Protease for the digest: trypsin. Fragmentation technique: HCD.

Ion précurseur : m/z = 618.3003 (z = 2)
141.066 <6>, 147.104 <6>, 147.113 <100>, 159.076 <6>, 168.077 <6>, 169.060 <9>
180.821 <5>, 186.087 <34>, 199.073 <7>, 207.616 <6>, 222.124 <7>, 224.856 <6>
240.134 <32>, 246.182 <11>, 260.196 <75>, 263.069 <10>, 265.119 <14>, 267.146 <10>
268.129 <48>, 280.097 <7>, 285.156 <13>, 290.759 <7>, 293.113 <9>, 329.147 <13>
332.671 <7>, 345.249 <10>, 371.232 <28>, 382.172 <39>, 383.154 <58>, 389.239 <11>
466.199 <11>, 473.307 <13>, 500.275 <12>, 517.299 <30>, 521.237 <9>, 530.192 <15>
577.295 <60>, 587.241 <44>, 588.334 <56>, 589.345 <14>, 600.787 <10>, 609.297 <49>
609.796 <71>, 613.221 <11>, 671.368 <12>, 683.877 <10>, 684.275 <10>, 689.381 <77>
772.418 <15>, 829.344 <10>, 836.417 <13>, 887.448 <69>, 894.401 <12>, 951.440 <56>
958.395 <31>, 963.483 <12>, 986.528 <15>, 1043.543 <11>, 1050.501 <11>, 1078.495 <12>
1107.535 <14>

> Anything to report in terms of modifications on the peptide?
Yes - oxidation on M5.

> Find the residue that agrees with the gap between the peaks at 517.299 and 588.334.
The residue matching the gap of 71.035 is alanine (A), residue mass 71.037.

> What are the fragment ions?
147.11 = y_1; 260.20 = y_2; 389.24 = y_3; 517.30 = y_4; 588.33 = y_5; 689.38 = y_6; 836.42 = y_7; 951.44 = y_8; 1107.54 = y_10; 186.09 = b_2; 285.16 = b_3; 371.23 = y_3-H2O; 500.28 = y_4-NH3; 671.37 = y_6-H2O; 772.42 = y_7-CH4SO; 887.45 = y_8-CH4SO; 168.08 = b_2-H2O; 169.06 = b_2-NH3; 267.15 = b_3-H2O; 268.13 = b_3-NH3; 382.17 = b_4-H2O; 383.15 = b_4-NH3; 530.19 = b_5-NH3; 829.34 = b_8-H2O; 958.40 = b_9-H2O; 609.30 = parent-H2O^2+; 263.07 = internal DM(+15.99); 329.15 = internal AQE; 609.80 = parent-H2O^2+ iso1

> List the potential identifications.
QGVDM(+15.99)TAQELK, probability 99%

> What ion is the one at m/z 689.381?
m/z 689.381 corresponds to y_6, i.e. the last 6 residues (TAQELK), charge 1+.

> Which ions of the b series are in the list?
b2 and b3.

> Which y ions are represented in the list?
y1, y2, y3, y4, y5, y6, y7, y8 and y10.